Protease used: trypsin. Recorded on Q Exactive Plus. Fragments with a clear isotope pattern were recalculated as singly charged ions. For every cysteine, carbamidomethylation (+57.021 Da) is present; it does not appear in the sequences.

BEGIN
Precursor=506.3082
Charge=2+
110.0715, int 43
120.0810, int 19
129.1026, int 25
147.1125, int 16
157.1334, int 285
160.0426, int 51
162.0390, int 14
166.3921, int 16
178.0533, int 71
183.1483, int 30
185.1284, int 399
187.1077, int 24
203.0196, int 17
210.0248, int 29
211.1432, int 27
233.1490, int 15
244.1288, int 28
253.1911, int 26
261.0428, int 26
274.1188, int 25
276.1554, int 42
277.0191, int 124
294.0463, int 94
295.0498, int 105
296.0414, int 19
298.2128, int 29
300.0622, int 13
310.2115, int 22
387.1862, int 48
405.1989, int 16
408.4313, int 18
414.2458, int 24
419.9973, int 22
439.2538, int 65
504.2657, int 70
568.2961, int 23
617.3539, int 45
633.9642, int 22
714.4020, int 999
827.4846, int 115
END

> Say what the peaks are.
147.1125 [y1 +K], 276.1554 [y2 +E], 405.1989 [y3 +E], 504.2657 [y4 +V], 617.3539 [y5 +L], 714.4020 [y6 +P], 827.4846 [y7 +L], 414.2458 [y7 2+], 185.1284 [b2 +AL], 298.2128 [b3 +L], 129.1026 [y1-H2O], 387.1862 [y3-H2O], 157.1334 [a2], 183.1483 [int. LP-CO], 211.1432 [int. LP], 310.2115 [int. PLV], 439.2538 [int. PLVE], 568.2961 [int. PLVEE]

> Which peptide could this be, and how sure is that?
ALLPLVEEK
Estimated confidence: almost certain, 99%